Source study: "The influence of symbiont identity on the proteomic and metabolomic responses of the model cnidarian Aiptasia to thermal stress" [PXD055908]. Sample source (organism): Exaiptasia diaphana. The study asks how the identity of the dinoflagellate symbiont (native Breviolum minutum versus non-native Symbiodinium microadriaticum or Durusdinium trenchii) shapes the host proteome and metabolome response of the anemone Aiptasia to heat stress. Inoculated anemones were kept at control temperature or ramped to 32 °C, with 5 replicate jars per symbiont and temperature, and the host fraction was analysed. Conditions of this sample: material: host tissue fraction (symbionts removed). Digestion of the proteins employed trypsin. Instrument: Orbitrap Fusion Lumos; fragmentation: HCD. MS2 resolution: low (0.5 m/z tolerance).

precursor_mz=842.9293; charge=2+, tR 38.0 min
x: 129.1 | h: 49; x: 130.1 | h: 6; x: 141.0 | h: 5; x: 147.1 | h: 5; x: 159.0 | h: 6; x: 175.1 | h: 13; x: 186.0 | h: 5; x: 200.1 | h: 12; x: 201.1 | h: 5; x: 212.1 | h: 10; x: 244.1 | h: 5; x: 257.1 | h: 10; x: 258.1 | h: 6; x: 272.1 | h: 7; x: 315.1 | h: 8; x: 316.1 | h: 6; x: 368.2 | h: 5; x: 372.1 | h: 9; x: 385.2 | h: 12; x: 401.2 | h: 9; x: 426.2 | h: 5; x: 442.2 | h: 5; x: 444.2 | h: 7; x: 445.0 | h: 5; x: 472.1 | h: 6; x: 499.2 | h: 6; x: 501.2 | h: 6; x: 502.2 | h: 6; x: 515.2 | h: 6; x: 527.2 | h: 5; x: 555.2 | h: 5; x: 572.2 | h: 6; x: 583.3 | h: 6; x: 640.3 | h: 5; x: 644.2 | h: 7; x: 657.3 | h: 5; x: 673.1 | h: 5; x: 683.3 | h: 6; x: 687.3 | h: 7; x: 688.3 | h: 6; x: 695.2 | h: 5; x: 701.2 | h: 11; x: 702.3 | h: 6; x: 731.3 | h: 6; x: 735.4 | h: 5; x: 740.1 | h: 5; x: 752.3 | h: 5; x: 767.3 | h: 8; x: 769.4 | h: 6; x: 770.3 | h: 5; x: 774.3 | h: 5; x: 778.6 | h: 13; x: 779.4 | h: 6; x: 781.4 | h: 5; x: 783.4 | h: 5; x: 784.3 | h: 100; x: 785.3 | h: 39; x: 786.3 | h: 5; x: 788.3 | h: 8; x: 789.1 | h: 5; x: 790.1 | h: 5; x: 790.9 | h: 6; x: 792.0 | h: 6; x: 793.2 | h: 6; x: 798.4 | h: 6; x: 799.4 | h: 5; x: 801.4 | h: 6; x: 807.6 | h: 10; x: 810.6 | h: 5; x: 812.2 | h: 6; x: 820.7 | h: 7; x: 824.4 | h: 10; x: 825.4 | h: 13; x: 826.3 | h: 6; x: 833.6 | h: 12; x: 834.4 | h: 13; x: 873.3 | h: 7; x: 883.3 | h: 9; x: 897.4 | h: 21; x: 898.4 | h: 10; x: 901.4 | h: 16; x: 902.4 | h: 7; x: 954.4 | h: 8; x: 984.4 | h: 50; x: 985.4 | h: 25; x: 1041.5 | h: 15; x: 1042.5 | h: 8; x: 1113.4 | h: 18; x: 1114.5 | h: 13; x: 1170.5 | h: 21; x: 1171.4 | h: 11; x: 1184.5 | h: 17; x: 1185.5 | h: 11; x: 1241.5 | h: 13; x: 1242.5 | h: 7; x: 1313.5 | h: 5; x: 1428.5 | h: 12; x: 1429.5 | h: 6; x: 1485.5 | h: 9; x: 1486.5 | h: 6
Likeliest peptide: [Carbamidomethyl]-AKDEAESLPSTNPIR
ID confidence: 70%
Other contenders: AKDEAE[Carbamidomethyl]SLPSTNPIR - 10%
Assigned peaks (top candidate): [(129.1, "b(1)"), (175.1, "y(1)"), (257.1, "b(2)"), (368.2, "y(3)-17"), (372.1, "b(3)"), (385.2, "y(3)"), (499.2, "y(4)"), (501.2, "b(4)"), (555.2, "b(5)-17"), (572.2, "b(5)"), (583.3, "y(5)-17"), (657.3, "y(12)(2+)"), (683.3, "b(6)-18"), (687.3, "y(6)"), (701.2, "b(6)"), (702.3, "b(6) 13C"), (767.3, "y(7)-17"), (784.3, "y(7)"), (785.3, "y(7) 13C"), (788.3, "b(7)"), (789.1, "b(7) 13C"), (833.6, "prec-18(2+)"), (873.3, "a(8)"), (883.3, "b(8)-18"), (897.4, "y(8)"), (898.4, "y(8) 13C"), (901.4, "b(8)"), (902.4, "b(8) 13C"), (984.4, "y(9)"), (985.4, "y(9) 13C"), (1113.4, "y(10)"), (1114.5, "y(10) 13C"), (1184.5, "y(11)"), (1185.5, "y(11) 13C"), (1313.5, "y(12)"), (1428.5, "y(13)"), (1429.5, "y(13) 13C")]